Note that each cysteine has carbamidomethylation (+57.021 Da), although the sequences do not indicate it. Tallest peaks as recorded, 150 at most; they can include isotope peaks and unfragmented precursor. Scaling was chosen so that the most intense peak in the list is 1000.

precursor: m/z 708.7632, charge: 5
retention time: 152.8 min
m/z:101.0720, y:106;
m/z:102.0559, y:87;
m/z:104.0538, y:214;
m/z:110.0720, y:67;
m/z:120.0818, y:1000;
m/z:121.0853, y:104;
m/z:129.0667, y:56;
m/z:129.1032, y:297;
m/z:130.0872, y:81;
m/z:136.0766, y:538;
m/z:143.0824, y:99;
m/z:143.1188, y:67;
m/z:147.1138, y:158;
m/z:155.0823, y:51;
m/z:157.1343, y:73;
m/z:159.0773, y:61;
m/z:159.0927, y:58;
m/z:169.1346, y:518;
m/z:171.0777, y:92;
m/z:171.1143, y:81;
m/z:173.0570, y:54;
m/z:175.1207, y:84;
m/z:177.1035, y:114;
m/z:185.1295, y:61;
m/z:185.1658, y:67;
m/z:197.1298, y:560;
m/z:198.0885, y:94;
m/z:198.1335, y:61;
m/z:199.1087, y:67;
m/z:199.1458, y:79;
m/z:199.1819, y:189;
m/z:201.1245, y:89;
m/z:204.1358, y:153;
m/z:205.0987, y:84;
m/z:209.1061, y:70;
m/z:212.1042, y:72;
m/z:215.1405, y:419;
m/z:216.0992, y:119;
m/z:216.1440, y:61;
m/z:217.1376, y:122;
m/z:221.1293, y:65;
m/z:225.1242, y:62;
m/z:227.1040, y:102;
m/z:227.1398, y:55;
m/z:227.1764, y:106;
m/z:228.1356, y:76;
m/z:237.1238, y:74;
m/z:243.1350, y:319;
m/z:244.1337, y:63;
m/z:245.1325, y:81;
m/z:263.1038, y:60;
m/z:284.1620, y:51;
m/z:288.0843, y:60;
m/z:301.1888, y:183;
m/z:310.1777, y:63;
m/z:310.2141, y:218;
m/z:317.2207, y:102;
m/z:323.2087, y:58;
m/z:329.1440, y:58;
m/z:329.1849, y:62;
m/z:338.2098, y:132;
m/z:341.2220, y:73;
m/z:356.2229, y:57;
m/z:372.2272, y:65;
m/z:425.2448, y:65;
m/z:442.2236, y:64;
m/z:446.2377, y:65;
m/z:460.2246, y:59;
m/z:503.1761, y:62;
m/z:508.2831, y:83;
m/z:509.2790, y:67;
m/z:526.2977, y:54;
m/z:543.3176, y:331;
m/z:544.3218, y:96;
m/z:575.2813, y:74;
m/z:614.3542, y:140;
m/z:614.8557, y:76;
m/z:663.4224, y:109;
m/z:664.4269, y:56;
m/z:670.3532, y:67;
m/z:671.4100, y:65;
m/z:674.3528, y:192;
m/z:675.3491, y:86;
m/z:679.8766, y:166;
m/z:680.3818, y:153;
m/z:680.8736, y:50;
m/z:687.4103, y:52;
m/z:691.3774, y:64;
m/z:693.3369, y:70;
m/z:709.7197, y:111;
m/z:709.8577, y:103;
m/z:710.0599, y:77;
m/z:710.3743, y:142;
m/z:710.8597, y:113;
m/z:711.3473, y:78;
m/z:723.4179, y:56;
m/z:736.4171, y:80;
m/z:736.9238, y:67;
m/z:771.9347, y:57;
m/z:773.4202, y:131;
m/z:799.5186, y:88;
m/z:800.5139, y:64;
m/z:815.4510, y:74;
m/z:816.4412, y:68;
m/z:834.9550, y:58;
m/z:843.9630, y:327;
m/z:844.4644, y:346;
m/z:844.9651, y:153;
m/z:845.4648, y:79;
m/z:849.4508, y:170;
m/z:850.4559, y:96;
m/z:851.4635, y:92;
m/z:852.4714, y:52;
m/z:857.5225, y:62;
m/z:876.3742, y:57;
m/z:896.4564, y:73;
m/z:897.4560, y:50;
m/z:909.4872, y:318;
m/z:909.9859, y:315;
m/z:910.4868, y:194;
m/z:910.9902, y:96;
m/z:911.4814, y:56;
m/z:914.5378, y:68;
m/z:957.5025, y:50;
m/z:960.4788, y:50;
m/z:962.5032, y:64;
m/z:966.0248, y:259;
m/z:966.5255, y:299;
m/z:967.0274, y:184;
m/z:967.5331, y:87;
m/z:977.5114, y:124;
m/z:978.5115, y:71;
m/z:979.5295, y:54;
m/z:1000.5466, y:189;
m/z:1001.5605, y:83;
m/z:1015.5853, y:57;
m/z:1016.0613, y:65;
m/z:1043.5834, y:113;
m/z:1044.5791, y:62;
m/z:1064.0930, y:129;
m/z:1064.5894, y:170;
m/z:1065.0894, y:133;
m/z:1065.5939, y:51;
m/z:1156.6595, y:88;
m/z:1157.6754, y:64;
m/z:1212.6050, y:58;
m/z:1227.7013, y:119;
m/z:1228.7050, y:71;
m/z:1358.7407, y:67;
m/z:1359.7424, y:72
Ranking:
1. ELLSTYGFDGDNTPVIMGSALMALEDKKPEIGK (near certain)
PTMs: none
Molecular formula: C156H251N37O52S2
Calculated mass: 3538.7575 Da
Matched intensity: 68%
Bond coverage: 19 of 32
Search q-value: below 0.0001
Protein: Elongation factor Tu (TUF1, Q5ABC3)
Position in protein: 180-212
Species: Candida albicans
Residues whose order the peaks leave open: E1-L2, S4-T13, P14-V15, D26-K27, P29-E30
Fragment ions: 147.1138 y1, 204.1358 y2, 317.2207 y3, 543.3176 y5, 671.4100 y6, 914.5378 y8, 1043.5834 y9, 1156.6595 y10, 1227.7013 y11, 614.3542 y11^2, 1358.7407 y12, 679.8766 y12^2, 736.4171 y13^2, 771.9347 y14^2, 815.4510 y15^2, 843.9630 y16^2, 909.4872 y17^2, 966.0248 y18^2, 1064.0930 y20^2, 243.1350 b2, 356.2229 b3, 129.1032 y1-H2O, 130.0872 y1-NH3, 834.9550 y16-H2O^2, 957.5025 y18-NH3^2, 225.1242 b2-H2O, 338.2098 b3-H2O, 425.2448 b4-H2O, 102.0559 a1, 215.1405 a2, 143.1188 int(IG-CO), 157.1343 int(AL-CO), 159.0773 int(SA), 169.1346 int(PV-CO), 171.1143 int(IG), 173.0570 int(DG), 177.1035 int(GF-CO), 185.1295 int(AL), 197.1298 int(PV), 198.0885 int(NT-H2O), 199.1087 int(TP), 199.1819 int(LL-CO), 201.1245 int(LS), 205.0987 int(GF), 216.0992 int(NT), 217.1376 int(IM-CO), 227.1040 int(PE), 227.1764 int(LL), 245.1325 int(IM), 263.1038 int(FD), 288.0843 int(DGD), 310.2141 int(PVI), 372.2272 int(DKK), 104.0538 imm M, 120.0818 imm F, 136.0766 imm Y, 121.0853 imm F+i, 198.1335 int(PV)+i, 216.1440 a2+i, 544.3218 y5+i, 614.8557 y11^2+i, 680.3818 y12^2+i, 736.9238 y13^2+i, 844.4644 y16^2+i, 844.9651 y16^2+2i, 845.4648 y16^2+3i, 909.9859 y17^2+i, 910.4868 y17^2+2i, 910.9902 y17^2+3i, 966.5255 y18^2+i, 967.0274 y18^2+2i, 967.5331 y18^2+3i, 1044.5791 y9+i, 1064.5894 y20^2+i, 1065.0894 y20^2+2i, 1065.5939 y20^2+3i, 1228.7050 y11+i, 1359.7424 y12+i
Likely co-fragmented peptide: LTNQVNPEILGGLVVEVGDR (3+), giving 175.1207 y1, 329.1849 b3, 446.2377 y4, 575.2813 y5, 670.3532 b6, 674.3528 y6, 773.4202 y7, 896.4564 b8, 1000.5466 y10

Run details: organism=Candida albicans. Conditions of this sample: material: isolated mitochondria; extract: FASP trypsin digest. Digestion protease: trypsin. The spectra come from LTQ Orbitrap Elite, and fragmentation was by HCD.